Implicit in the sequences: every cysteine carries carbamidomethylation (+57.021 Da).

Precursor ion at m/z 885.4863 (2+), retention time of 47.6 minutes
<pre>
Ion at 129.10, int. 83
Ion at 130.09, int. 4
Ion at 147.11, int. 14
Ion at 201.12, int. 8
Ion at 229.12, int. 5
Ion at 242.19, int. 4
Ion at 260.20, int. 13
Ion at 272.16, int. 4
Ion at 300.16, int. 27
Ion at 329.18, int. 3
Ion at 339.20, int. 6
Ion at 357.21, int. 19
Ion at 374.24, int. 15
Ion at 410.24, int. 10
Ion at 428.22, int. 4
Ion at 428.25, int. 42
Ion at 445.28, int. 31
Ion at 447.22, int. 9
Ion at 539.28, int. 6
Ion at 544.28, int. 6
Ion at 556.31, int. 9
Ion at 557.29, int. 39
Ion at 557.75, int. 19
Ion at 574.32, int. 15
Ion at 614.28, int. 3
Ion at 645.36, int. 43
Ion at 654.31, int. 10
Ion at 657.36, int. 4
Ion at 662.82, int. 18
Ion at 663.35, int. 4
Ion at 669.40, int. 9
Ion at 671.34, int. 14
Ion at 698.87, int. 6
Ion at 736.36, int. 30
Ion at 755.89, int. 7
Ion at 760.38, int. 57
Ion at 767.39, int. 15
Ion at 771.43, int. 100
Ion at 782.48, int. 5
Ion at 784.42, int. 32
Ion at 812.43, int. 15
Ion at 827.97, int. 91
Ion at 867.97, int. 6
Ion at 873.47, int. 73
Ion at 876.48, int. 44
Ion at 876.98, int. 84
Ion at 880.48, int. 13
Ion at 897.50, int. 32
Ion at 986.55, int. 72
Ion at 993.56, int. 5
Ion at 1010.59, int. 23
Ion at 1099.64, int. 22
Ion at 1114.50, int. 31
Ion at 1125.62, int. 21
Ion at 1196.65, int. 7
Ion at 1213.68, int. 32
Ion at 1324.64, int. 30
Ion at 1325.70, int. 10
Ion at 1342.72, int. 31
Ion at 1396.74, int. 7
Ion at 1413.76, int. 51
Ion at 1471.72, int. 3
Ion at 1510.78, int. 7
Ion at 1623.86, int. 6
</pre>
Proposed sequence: DLKAENLLLDAEANIK
Confidence: very strong
PTMs: none; Error: +0.5 ppm; Share of listed intensity explained: 86%; Bonds covered: 15 of 15
Labelled peaks:
<pre>
Ion at 129.10, int. 83 "y1-H2O"
Ion at 130.09, int. 4 "y1-NH3"
Ion at 147.11, int. 14 "y1"
Ion at 201.12, int. 8 "a2"
Ion at 229.12, int. 5 "b2"
Ion at 242.19, int. 4 "y2-H2O"
Ion at 260.20, int. 13 "y2"
Ion at 272.16, int. 4 "none"
Ion at 300.16, int. 27 "none"
Ion at 329.18, int. 3 "internal-KAE"
Ion at 339.20, int. 6 "b3-H2O"
Ion at 357.21, int. 19 "b3"
Ion at 374.24, int. 15 "y3"
Ion at 410.24, int. 10 "b4-H2O"
Ion at 428.22, int. 4 "internal-AENL"
Ion at 428.25, int. 42 "b4"
Ion at 445.28, int. 31 "y4"
Ion at 447.22, int. 9 "none"
Ion at 539.28, int. 6 "b5-H2O"
Ion at 544.28, int. 6 "none"
Ion at 556.31, int. 9 "y5-H2O"
Ion at 557.29, int. 39 "b5"
Ion at 557.75, int. 19 "none"
Ion at 574.32, int. 15 "y5"
Ion at 614.28, int. 3 "none"
Ion at 645.36, int. 43 "y6"
Ion at 654.31, int. 10 "b6-NH3"
Ion at 657.36, int. 4 "none"
Ion at 662.82, int. 18 "none"
Ion at 663.35, int. 4 "b12++"
Ion at 669.40, int. 9 "none"
Ion at 671.34, int. 14 "b6"
Ion at 698.87, int. 6 "b13++"
Ion at 736.36, int. 30 "none"
Ion at 755.89, int. 7 "b14++"
Ion at 760.38, int. 57 "y7"
Ion at 767.39, int. 15 "b7-NH3"
Ion at 771.43, int. 100 "y14++"
Ion at 782.48, int. 5 "none"
Ion at 784.42, int. 32 "b7"
Ion at 812.43, int. 15 "b15++"
Ion at 827.97, int. 91 "y15++"
Ion at 867.97, int. 6 "none"
Ion at 873.47, int. 73 "y8"
Ion at 876.48, int. 44 "prec-H2O++"
Ion at 876.98, int. 84 "prec-NH3++"
Ion at 880.48, int. 13 "b8-NH3"
Ion at 897.50, int. 32 "b8"
Ion at 986.55, int. 72 "y9"
Ion at 993.56, int. 5 "b9-NH3"
Ion at 1010.59, int. 23 "b9"
Ion at 1099.64, int. 22 "y10"
Ion at 1114.50, int. 31 "none"
Ion at 1125.62, int. 21 "b10"
Ion at 1196.65, int. 7 "b11"
Ion at 1213.68, int. 32 "y11"
Ion at 1324.64, int. 30 "none"
Ion at 1325.70, int. 10 "b12"
Ion at 1342.72, int. 31 "y12"
Ion at 1396.74, int. 7 "b13"
Ion at 1413.76, int. 51 "y13"
Ion at 1471.72, int. 3 "none"
Ion at 1510.78, int. 7 "b14"
Ion at 1623.86, int. 6 "b15"
</pre>
Apparently also in the isolation window: DAIFPIPVACDAPCPK, charge 2, m/z 885.93; its peaks: b3 (300.16), b4 (447.22), b5 (544.28), b6 (657.36), y10 (1114.50), y12 (1324.64)

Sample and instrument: Sample details: run type: standard. Precursor fragmentation: HCD. Sample: chemically synthesised peptides.